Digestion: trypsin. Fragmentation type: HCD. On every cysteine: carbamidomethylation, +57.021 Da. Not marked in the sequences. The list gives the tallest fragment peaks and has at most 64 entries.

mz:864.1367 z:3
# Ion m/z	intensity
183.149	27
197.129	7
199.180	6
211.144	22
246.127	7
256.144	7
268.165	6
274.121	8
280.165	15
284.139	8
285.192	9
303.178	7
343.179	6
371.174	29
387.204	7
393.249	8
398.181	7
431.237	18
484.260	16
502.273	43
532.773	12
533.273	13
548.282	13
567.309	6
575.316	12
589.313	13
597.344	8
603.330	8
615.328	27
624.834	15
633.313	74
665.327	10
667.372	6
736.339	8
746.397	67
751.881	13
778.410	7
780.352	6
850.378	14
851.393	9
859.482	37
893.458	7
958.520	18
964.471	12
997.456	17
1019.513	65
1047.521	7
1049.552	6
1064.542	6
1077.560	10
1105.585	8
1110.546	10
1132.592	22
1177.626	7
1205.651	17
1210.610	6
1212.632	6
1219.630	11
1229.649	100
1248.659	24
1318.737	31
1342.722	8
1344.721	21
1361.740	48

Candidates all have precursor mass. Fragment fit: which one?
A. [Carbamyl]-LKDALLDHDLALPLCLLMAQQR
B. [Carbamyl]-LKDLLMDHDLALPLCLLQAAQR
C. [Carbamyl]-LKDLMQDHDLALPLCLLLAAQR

(A)

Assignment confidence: 99%
Fragment matches: 1229.649 (y10+), 633.313 (y5+), 746.397 (y6+), 1019.513 (y8+), 1361.740 (b12+), 502.273 (y4+), 859.482 (y7+), 371.174 (int. PLC), 183.149 (int. LP-CO), 615.328 (y10++), 1248.659 (b11+), 1132.592 (y9+), 211.144 (int. LP), 1344.721 (b12-NH3+), 431.237 (y3+), 484.260 (y4-H2O+), 624.834 (b11++), 533.273 (b9++ 13C), 589.313 (b10++), 532.773 (b9++), 285.192 (b2+), 597.344 (int. PLCLL), 274.121 (int. LC), 1342.722 (y11+), 1177.626 (b10+), 387.204 (int. LCL), 303.178 (y2+), 246.127 (int. LC-CO), 1047.521 (b9-NH3+), 1064.542 (b9+), 567.309 (b5-NH3+), 268.165 (b2-NH3+), 1212.632 (y10-NH3+)